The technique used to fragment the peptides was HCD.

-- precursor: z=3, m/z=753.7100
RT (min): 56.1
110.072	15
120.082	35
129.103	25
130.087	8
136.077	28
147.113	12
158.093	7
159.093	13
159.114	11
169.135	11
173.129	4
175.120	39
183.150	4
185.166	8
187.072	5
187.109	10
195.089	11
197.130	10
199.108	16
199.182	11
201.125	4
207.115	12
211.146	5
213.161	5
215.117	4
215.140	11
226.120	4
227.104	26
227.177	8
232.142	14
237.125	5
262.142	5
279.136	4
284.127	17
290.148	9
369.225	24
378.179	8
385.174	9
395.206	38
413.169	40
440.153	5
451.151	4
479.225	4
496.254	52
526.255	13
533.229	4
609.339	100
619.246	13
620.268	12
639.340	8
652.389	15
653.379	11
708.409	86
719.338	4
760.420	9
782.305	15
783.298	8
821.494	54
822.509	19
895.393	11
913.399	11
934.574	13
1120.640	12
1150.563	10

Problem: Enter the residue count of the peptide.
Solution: The peptide has 20 residues.

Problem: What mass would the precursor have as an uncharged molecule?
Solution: In daltons, 2258.108, from (m/z − 1.00728) × 3.

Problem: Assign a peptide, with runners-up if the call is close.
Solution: SVSSM[Oxidation]EYIPEGEILVITYGR, probable

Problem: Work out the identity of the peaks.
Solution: 136.077 [imm(Y)]; 158.093 [y1-NH3]; 159.114 [a2]; 175.120 [y1]; 183.150 [internal IP-CO]; 185.166 [internal LV-CO]; 187.072 [internal EG]; 187.109 [b2]; 197.130 [internal IT-H2O]; 199.108 [internal PE-CO]; 199.182 [internal IL-CO]; 211.146 [internal IP]; 213.161 [internal LV]; 215.117 [y2-NH3]; 215.140 [internal IT]; 227.104 [internal PE]; 227.177 [internal IL]; 232.142 [y2]; 284.127 [internal PEG]; 378.179 [y3-NH3]; 395.206 [y3]; 413.169 [internal PEGE]; 440.153 [internal M[Oxidation]EY]; 451.151 [internal SSM[Oxidation]E]; 479.225 [y4-NH3]; 496.254 [y4]; 526.255 [internal PEGEI]; 609.339 [y5]; 619.246 [b6-H2O]; 639.340 [internal PEGEIL]; 708.409 [y6]; 782.305 [b7-H2O]; 821.494 [y7]; 895.393 [b8-H2O]; 913.399 [b8]; 934.574 [y8]; 1120.640 [y10]

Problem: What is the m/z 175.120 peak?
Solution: Peak at m/z 175.120, assigned y1: the last residue (R), charge 1+.

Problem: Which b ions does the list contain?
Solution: b2 and b8.